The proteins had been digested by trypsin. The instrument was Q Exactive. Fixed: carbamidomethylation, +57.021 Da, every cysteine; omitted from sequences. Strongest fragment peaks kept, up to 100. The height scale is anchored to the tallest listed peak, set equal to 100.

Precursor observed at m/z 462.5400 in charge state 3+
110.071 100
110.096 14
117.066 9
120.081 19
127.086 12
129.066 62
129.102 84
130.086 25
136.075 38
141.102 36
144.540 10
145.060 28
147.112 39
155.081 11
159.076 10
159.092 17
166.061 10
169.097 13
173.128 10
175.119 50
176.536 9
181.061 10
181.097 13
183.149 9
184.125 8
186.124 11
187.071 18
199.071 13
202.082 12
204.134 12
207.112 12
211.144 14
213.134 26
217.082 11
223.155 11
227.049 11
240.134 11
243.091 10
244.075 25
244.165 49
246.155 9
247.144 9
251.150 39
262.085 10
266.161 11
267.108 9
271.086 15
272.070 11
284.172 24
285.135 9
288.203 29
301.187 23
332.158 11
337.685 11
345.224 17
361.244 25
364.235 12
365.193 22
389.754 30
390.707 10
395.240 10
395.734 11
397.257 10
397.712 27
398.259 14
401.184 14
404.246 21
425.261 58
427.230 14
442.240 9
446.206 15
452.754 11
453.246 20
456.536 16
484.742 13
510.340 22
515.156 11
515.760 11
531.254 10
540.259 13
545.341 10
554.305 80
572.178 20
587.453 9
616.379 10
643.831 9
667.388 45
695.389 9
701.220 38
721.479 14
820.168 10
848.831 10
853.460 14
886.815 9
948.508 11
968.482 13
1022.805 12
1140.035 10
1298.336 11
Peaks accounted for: 175.12 y1, 288.20 y2, 425.26 y3, 213.13 y3++, 554.31 y4, 667.39 y5, 853.46 y7, 427.23 y7++, 968.48 y8, 484.74 y8++, 540.26 y9-H2O++, 271.09 b2-H2O, 272.07 b2-NH3, 515.16 b4-H2O, 572.18 b5-H2O, 701.22 b6-H2O, 456.54 precursor-H2O+++, 110.07 imm H
Plausible peptides: {"QCEDGELEHLR": "high"}
Modified residues: only the fixed ones
Calculated monoisotopic mass: 1384.6041 Da
Precursor mass error: -4.3 ppm
Share of listed intensity explained: 30%
Cleavages seen: 7 of 10
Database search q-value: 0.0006
Measured neutral mass: 1384.598 Da
Stretches of unproven order: Q1-E3, G5-E6